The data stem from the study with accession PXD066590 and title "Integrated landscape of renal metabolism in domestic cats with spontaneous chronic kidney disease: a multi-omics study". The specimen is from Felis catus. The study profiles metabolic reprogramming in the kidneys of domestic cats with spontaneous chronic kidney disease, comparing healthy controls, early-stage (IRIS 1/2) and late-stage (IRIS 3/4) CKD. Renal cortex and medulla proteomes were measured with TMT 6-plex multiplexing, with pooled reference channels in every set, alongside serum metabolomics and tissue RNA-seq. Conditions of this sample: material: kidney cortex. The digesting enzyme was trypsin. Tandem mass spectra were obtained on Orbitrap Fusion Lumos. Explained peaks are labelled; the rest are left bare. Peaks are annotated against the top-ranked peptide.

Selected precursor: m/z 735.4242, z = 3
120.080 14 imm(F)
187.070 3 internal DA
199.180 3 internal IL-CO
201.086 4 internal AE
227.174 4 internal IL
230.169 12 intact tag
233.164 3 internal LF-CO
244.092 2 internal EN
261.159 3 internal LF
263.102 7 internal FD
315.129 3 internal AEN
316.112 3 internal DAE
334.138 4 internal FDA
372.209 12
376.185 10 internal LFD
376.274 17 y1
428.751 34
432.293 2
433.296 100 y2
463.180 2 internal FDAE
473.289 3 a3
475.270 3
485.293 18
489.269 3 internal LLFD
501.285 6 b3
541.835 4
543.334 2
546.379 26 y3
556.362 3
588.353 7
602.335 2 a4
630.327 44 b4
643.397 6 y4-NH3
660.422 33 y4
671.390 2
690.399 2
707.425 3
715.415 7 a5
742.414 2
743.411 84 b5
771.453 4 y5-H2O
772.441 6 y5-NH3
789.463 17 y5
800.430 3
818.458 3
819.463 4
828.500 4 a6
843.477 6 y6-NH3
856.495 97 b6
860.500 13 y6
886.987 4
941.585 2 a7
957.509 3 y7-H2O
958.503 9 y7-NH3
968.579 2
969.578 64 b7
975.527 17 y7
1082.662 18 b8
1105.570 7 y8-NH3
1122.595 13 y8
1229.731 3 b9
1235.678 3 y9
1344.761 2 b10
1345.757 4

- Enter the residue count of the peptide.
  Peptide length = 16 residues.

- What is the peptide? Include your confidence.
  [+229.1629]-N[+0.9840]GVEILLLFDAENLGK[+229.1629]
Match confidence: 95%

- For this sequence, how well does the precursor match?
  Taking 735.4241 as the calculated m/z, the error equals +0.1 ppm.

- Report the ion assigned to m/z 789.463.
  m/z 789.463 = y5; the last 5 residues (ENLGK), charge 1+.